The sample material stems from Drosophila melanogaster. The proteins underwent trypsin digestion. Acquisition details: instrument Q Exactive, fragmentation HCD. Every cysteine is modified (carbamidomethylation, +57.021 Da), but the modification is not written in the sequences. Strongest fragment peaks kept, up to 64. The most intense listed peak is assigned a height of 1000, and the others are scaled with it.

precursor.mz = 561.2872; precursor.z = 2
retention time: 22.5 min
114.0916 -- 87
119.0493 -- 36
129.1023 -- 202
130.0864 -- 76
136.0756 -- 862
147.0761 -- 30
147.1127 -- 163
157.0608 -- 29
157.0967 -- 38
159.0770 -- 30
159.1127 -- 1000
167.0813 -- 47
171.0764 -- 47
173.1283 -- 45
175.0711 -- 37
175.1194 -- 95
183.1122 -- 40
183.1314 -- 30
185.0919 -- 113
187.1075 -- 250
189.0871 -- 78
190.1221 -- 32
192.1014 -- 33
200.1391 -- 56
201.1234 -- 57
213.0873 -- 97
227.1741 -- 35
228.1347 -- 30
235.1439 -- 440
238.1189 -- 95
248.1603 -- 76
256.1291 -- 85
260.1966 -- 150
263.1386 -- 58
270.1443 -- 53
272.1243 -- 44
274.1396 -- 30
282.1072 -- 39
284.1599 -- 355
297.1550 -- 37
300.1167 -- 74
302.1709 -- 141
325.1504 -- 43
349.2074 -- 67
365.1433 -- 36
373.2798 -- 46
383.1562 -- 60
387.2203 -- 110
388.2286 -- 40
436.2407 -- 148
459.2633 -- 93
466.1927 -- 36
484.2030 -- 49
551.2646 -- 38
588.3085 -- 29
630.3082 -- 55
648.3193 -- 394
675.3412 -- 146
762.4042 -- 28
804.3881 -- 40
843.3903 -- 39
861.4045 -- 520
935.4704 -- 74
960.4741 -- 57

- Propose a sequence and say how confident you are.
  SVSSLPDSTTK, 0.99

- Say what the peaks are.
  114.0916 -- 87 ?
119.0493 -- 36 ?
129.1023 -- 202 y1-H2O
130.0864 -- 76 y1-NH3
136.0756 -- 862 ?
147.0761 -- 30 ?
147.1127 -- 163 y1
157.0608 -- 29 ?
157.0967 -- 38 ?
159.0770 -- 30 ?
159.1127 -- 1000 a2
167.0813 -- 47 ?
171.0764 -- 47 ?
173.1283 -- 45 ?
175.0711 -- 37 ?
175.1194 -- 95 ?
183.1122 -- 40 ?
183.1314 -- 30 ?
185.0919 -- 113 ?
187.1075 -- 250 b2
189.0871 -- 78 ?
190.1221 -- 32 ?
192.1014 -- 33 ?
200.1391 -- 56 ?
201.1234 -- 57 ?
213.0873 -- 97 ?
227.1741 -- 35 ?
228.1347 -- 30 ?
235.1439 -- 440 ?
238.1189 -- 95 ?
248.1603 -- 76 y2
256.1291 -- 85 b3-H2O
260.1966 -- 150 ?
263.1386 -- 58 ?
270.1443 -- 53 ?
272.1243 -- 44 ?
274.1396 -- 30 b3
282.1072 -- 39 PDS-H2O internal
284.1599 -- 355 ?
297.1550 -- 37 ?
300.1167 -- 74 PDS internal
302.1709 -- 141 ?
325.1504 -- 43 ?
349.2074 -- 67 y3
365.1433 -- 36 ?
373.2798 -- 46 ?
383.1562 -- 60 ?
387.2203 -- 110 VSSL internal
388.2286 -- 40 ?
436.2407 -- 148 y4
459.2633 -- 93 ?
466.1927 -- 36 ?
484.2030 -- 49 ?
551.2646 -- 38 y5
588.3085 -- 29 ?
630.3082 -- 55 y6-H2O
648.3193 -- 394 y6
675.3412 -- 146 ?
762.4042 -- 28 ?
804.3881 -- 40 ?
843.3903 -- 39 ?
861.4045 -- 520 ?
935.4704 -- 74 y9
960.4741 -- 57 ?
Likely also present: YVGESEANVR, charge 2, m/z 562.27; its peaks: y1 175.1194, b2 263.1386, y3 388.2286, y4 459.2633, y5 588.3085, y6 675.3412, y7 804.3881, y8 861.4045, y9 960.4741